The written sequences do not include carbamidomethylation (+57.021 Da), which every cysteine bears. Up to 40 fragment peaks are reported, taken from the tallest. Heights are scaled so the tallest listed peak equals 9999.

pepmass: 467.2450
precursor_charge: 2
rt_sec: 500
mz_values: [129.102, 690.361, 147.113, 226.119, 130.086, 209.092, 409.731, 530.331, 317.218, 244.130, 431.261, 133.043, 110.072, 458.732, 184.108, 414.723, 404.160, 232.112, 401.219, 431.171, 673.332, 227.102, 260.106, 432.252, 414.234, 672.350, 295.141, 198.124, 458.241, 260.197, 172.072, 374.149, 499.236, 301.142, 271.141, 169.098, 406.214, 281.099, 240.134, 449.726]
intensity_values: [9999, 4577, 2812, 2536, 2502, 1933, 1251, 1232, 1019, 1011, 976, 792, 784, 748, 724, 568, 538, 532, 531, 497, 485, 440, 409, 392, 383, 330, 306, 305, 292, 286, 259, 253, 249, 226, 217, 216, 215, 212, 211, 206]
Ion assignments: {"147.11": "y1 +K", "260.20": "y2 +L", "317.22": "y3 +G", "431.26": "y4 +N", "530.33": "y5 +V", "690.36": "y6 +C", "409.73": "y7++ +K", "244.13": "b2 +DK", "404.16": "b3 +C", "129.10": "y1-H2O", "130.09": "y1-NH3", "414.23": "y4-NH3", "673.33": "y6-NH3", "401.22": "y7-NH3++", "226.12": "b2-H2O", "227.10": "b2-NH3", "458.24": "parent-H2O++", "458.73": "parent-NH3++", "172.07": "int. NG", "232.11": "int. CV-CO", "260.11": "int. CV", "271.14": "int. VNG", "374.15": "int. CVN", "431.17": "int. CVNG", "133.04": "immonium C(cam)"}
Likeliest peptide: DKCVNGLK [almost certain, 99%]
Mods: only the fixed ones; Theoretical neutral mass: 932.4750 Da; Precursor error: +0.5 ppm; Share of listed intensity explained: 83%; Backbone bonds with an ion: 7 of 7; Protein match: Complement C5 isoform X1 (c5, A0A1S3PRG9); Protein positions: 569-576; Organism: Salmo salar; Observed mass: 932.475 Da; Order not fixed by the main ion series: none

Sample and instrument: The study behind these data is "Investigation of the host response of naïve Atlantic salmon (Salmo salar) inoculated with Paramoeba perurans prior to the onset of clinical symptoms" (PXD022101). The biological source of the sample is Salmo salar. Sample conditions: material: blood serum. The proteins underwent trypsin digestion. Measured on Q Exactive (HCD).